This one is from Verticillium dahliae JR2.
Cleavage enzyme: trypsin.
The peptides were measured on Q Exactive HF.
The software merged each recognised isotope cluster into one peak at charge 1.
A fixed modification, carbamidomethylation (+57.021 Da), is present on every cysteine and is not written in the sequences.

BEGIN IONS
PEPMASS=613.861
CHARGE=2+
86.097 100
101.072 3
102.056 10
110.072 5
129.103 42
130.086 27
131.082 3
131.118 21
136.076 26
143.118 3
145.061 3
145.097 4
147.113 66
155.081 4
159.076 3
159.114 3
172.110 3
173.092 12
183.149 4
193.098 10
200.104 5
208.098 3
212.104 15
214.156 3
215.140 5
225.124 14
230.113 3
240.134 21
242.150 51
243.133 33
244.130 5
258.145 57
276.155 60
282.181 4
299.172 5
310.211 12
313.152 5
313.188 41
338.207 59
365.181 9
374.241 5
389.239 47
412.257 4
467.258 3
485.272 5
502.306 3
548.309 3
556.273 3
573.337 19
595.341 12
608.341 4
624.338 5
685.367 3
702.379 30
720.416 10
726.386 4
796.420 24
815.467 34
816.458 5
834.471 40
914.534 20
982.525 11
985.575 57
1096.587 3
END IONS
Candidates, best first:
#1 IQAVIEAQNIK: 0.99
Modifications: none
Formula: C54H95N15O17
Explained intensity: 52%
From protein: Septin-type G domain-containing protein (BJF96_g1481, A0A2J8FKX2)
Position in protein: 195-205
Precursor neutral mass: 1225.707 Da
Order taken from the database: I1-Q2, A7-Q8, N9-I10
Assignments:
147.113 y1 +K
374.241 y3 +NI
573.337 y5 +AQ
702.379 y6 +E
815.467 y7 +I
914.534 y8 +V
985.575 y9 +A
242.150 b2 +IQ
313.188 b3 +A
412.257 b4 +V
129.103 y1-H2O
130.086 y1-NH3
485.272 y4-NH3
548.309 y10-H2O²⁺
225.124 b2-NH3
214.156 a2
172.110 int(QA-CO)
200.104 int(QA)
215.140 int(IE-CO)
243.133 int(IE)
299.172 int(QAV)
86.097 imm L/I
101.072 imm Q
102.056 imm E